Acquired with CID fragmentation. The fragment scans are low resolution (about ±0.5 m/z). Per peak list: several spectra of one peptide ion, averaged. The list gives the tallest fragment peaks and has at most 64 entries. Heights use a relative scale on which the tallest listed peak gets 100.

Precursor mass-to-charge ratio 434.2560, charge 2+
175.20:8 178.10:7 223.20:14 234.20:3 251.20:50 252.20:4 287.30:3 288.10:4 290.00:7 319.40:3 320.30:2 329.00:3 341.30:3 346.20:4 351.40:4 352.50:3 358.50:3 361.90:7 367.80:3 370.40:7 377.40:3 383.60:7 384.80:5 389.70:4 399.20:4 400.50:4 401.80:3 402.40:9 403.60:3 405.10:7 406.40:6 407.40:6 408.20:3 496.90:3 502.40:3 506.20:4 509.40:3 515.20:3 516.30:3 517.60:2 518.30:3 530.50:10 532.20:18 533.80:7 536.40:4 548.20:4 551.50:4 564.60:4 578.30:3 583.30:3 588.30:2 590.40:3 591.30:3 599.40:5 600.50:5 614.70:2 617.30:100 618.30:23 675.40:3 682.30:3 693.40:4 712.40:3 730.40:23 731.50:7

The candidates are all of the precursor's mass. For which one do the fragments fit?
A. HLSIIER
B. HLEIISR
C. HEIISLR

The answer is A, HLSIIER. b and y ions with a match: 7 for A, 5 for B and 4 for C.

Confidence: 99%
Fragment matches: 175.20 y1+, 223.20 a2+, 251.20 b2+, 530.50 y4+, 599.40 y5-H2O+, 617.30 y5+, 618.30 y5+ 13C, 675.40 b6-H2O+, 693.40 b6+, 730.40 y6+, 731.50 y6+ 13C